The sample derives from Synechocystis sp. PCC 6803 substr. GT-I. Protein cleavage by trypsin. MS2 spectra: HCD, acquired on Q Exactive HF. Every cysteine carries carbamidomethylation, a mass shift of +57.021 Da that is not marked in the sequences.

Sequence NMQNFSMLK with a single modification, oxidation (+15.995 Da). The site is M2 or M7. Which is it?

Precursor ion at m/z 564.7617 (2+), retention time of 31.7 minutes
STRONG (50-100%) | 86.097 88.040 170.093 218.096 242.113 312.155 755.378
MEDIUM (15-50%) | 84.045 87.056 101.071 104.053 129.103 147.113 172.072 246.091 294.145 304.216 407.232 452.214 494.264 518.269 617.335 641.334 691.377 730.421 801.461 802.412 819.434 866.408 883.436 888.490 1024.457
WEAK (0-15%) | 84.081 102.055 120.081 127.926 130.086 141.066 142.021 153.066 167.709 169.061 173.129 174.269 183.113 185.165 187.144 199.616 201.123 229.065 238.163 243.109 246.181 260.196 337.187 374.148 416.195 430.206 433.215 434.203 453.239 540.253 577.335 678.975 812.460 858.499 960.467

The modification resides on M7; written in full, NMQNFSM(+15.99)LK. The assignment to M7 agrees with y4 at 494.264, y6 at 755.378 and y7 at 883.436, while the assignment to M2 does not.

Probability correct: 0.99
Fragment assignments: imm Q-NH3 84.05 | imm K-NH3 84.08 | imm L/I 86.10 | a1 87.06 | imm Q 101.07 | imm M 104.05 | imm F 120.08 | y1-H2O 129.10 | y1-NH3 130.09 | y1 147.11 | a2 218.10 | b2-NH3 229.07 | b2 246.09 | y2 260.20 | b3 374.15 | y3 407.23 | y7-H2O++ 433.22 | y4 494.26 | y5-CH4SO 577.34 | y5 641.33 | y6-CH4SO 691.38 | y6 755.38 | y7-CH4SO 819.43 | y7-NH3 866.41 | y7 883.44